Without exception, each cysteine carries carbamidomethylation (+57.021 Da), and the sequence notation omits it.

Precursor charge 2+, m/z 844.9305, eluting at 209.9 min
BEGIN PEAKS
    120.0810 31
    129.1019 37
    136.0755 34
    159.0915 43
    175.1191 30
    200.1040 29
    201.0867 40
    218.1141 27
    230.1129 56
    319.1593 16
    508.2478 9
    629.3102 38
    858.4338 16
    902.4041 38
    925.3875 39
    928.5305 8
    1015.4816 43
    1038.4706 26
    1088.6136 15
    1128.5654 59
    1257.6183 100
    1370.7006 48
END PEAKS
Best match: MAREELGDLLELTQA
Match confidence: 0.90
Calculated monoisotopic mass: 1687.8451 Da | Mass error: +0.8 ppm | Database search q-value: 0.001 | From protein: Uncharacterized protein (PP_0021, Q88RV8) | Protein positions: 293-307 | Stretches of unproven order: M1-D8, Q14-A15
What each peak is:
| m/z | ion |
|---|---|
| 200.1040 | y2-H2O |
| 201.0867 | y2-NH3 |
| 218.1141 | y2 |
| 230.1129 | int TQ |
| 319.1593 | y3 |
| 508.2478 | b9++ |
| 629.3102 | b11++ |
| 902.4041 | b8 |
| 1015.4816 | b9 |
| 1128.5654 | b10 |
| 1257.6183 | b11 |
| 1370.7006 | b12 |

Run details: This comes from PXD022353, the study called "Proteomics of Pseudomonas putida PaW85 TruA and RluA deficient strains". Material from Pseudomonas putida KT2440 was analysed. Conditions of this sample: strain: PaW85 (KT2440 isogenic); material: whole cells; genotype: truA deletion; medium: M9 glucose + casamino acids; time: mid-log phase. The peptides come from proteins digested with trypsin. Mass spectrometer: LTQ Orbitrap XL.